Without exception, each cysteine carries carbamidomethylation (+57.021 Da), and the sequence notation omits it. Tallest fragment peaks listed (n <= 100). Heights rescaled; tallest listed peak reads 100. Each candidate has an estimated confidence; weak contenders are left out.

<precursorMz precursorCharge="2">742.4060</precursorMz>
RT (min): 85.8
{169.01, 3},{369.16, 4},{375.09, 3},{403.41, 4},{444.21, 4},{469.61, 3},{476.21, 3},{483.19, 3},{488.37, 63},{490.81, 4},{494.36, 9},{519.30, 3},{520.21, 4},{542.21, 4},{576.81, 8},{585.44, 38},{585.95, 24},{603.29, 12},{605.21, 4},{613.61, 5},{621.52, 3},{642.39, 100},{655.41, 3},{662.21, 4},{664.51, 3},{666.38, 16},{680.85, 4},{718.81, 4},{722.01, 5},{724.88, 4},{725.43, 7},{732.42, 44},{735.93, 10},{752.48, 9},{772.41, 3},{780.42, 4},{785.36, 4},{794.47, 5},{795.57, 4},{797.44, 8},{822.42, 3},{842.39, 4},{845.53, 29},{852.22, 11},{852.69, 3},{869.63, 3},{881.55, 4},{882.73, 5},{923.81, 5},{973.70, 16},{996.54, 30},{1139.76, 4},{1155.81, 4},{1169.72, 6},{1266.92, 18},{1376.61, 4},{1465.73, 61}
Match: AENPVKIEDLSLR
Assignment confidence: near certain, 99%
Elemental formula: C64H110N18O22
Calculated mass: 1482.8042 Da
Precursor error: -4.6 ppm
Explained intensity: 55%
Annotated peaks: 488.37: y4; 603.29: y5; 732.42: y6; 845.53: y7; 973.70: y8; 1169.72: y10; 585.44: y10++; 642.39: y11++; 752.48: b7; 881.55: b8; 996.54: b9; 655.41: b12++; 494.36: b5-NH3

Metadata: This sample is of Desulfonema magnum str. Montpellier origin. Recorded for this sample: material: cells; medium: 4-hydroxybenzoate; extract: whole-cell lysate, in-solution tryptic digest (shotgun). The proteins underwent trypsin digestion. Measured on Bruker Daltonics amaZon series. Low-resolution MS/MS; allow 0.5 m/z on fragment masses.